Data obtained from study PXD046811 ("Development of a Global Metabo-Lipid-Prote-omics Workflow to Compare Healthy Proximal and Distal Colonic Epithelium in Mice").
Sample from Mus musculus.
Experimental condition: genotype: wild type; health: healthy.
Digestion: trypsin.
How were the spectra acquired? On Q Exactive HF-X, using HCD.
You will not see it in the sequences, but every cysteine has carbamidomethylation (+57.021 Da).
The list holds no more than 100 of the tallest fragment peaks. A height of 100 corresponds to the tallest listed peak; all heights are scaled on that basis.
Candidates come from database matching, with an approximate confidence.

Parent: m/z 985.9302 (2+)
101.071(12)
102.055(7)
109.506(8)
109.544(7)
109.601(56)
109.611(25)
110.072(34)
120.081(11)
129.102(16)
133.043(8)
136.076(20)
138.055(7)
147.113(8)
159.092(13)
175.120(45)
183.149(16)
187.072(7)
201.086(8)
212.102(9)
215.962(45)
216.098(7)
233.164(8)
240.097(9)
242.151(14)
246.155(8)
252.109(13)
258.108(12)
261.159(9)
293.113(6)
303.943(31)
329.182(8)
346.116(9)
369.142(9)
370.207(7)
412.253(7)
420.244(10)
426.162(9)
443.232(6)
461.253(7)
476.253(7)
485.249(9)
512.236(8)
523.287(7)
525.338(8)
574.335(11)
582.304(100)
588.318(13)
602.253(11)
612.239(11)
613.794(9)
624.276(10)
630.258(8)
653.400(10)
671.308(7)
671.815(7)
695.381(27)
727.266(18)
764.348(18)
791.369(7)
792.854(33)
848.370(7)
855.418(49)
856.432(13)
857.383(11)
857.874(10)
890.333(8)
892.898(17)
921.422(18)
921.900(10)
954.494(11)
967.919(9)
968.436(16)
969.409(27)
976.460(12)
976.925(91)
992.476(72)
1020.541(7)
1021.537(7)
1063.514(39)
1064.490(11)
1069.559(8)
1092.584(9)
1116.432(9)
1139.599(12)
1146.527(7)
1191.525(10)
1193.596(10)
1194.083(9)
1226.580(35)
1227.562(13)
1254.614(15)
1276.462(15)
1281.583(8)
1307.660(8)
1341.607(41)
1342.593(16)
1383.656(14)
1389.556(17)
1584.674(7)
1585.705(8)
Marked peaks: y4 at 582.304; parent-H2O²⁺ at 976.925; y7 at 992.476; y6 at 855.418; y1 at 175.120; y10 at 1341.607; y8 at 1063.514; y9 at 1226.580; H immonium at 110.072; y12²⁺ at 792.854; y5 at 695.381; Y immonium at 136.076; b7-H2O at 727.266; y11²⁺ at 764.348; y15²⁺ at 921.422; y14²⁺ at 892.898; b12 at 1389.556; b11 at 1276.462; W immonium at 159.092; b3 at 258.108; b6-H2O at 612.239; y13²⁺ at 857.383; a6 at 602.253; F immonium at 120.081; b3-H2O at 240.097; b5-H2O at 426.162; b4-H2O at 369.142; b10 at 1116.432; y9²⁺ at 613.794; y3 at 485.249; b8-H2O at 890.333; int(AE) at 201.086; b6 at 630.258; C(cam) immonium at 133.043; y10²⁺ isotope at 671.815; a1 at 102.055; y13-H2O²⁺ at 848.370; b2 at 187.072; y10²⁺ at 671.308
Putative peptide: EGAEGWDYAHCLPYFR
Match confidence: high, 99%
Modifications: only the fixed ones; Molecular formula: C90H119N23O26S; Monoisotopic mass: 1969.8417 Da; Precursor error: +2.1 ppm; Matched intensity: 55%; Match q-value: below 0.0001; Organism: Mus musculus; Measured neutral mass: 1969.846 Da; Stretches of unproven order: Y14-F15